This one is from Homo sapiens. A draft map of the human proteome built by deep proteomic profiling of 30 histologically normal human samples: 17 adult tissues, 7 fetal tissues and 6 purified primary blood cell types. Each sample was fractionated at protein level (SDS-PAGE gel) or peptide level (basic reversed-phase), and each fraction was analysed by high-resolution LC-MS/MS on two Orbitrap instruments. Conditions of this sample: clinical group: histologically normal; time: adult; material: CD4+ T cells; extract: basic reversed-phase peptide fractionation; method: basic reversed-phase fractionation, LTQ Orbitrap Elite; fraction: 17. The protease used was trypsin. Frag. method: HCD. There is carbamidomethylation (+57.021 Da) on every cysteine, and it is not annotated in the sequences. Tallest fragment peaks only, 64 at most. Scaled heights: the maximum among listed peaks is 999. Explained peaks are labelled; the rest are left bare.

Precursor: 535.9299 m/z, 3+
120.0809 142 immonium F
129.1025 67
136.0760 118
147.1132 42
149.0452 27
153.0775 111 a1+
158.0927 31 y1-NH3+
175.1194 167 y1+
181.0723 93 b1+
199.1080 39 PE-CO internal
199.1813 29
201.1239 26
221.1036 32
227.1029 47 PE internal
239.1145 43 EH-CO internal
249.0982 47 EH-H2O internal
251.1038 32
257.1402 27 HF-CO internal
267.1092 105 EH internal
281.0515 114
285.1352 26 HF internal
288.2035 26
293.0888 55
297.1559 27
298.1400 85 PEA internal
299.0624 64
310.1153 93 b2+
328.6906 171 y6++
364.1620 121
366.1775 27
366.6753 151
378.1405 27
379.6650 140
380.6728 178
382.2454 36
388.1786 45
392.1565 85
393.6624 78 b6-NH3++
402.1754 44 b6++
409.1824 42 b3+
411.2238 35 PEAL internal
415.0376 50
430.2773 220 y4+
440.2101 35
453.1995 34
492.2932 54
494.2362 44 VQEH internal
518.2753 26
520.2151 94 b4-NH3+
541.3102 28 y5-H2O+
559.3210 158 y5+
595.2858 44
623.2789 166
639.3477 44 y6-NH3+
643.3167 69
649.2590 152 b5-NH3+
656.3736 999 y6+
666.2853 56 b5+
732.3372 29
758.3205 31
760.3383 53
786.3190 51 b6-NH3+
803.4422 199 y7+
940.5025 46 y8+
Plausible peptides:
* (+43.01)-HEVQEHFPEALAR (almost certain, 99%)
PTMs: carbamylation on the N-terminus
Chemical formula: C70H104N22O22
Calculated mass: 1604.7696 Da
Error: -1.0 ppm
Bonds covered: 9 of 12
From protein: Phosphatidylinositol 4,5-bisphosphate 3-kinase catalytic subunit delta isoform (PIK3CD, O00329)
Position in protein: 536-548